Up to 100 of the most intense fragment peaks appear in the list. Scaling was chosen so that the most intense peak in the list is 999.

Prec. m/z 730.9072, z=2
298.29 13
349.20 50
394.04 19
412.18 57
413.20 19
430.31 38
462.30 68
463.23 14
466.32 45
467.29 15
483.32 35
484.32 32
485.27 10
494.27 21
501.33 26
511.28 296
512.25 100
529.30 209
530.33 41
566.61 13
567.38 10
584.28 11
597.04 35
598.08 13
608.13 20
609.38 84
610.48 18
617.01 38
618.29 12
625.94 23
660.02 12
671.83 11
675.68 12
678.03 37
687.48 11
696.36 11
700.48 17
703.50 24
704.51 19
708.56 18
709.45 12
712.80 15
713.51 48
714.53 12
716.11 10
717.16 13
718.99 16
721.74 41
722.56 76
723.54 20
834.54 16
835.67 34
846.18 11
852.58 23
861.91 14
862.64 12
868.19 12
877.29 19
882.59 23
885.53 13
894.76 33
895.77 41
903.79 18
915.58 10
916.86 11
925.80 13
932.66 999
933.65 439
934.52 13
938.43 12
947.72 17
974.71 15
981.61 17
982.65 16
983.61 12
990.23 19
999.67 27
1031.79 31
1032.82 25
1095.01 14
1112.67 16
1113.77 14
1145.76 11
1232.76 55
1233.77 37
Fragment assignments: [(349.20, "y3 +SSR"), (462.30, "y4 +L"), (609.38, "y5 +F"), (932.66, "y8 +PIL"), (1031.79, "y9 +V"), (1232.76, "y11 +SN"), (617.01, "y11++"), (430.31, "b4"), (529.30, "b5 +V"), (852.58, "b8 +PIL"), (999.67, "b9 +F"), (412.18, "b4-H2O"), (511.28, "b5-H2O"), (501.33, "a5"), (463.23, "y4 M+1"), (530.33, "b5 M+1"), (610.48, "y5 M+1"), (933.65, "y8 M+1"), (1032.82, "y9 M+1"), (1233.77, "y11 M+1")]
Sequence: EVSNVPILFLSSR 99%
Modifications: none
Chemical formula: C66H109N17O20
Calculated mass: 1459.8035 Da
Error: -2.5 ppm
Protein match: Response regulator protein GraR (graR, A6QEW8)
Position in protein: 68-80
Protein's organism: Staphylococcus aureus
Stretches of unproven order: E1-V2, S3-N4, P6-L8, S11-R13

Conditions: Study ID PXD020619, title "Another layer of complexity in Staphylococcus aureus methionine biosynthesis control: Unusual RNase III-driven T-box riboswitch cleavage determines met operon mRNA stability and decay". The biological material was derived from Staphylococcus aureus subsp. aureus str. Newman. Conditions of this sample: strain: Newman; material: cells; medium: chemically defined medium without methionine; treatment: methionine addition after methionine deprivation; dose: 10 mM methionine; time: 240 min after methionine addition; method: Orbitrap Elite, label-free. Proteolysis was carried out with trypsin. Precursor fragmentation: CID. Expect fragment mass errors of up to 0.5 m/z.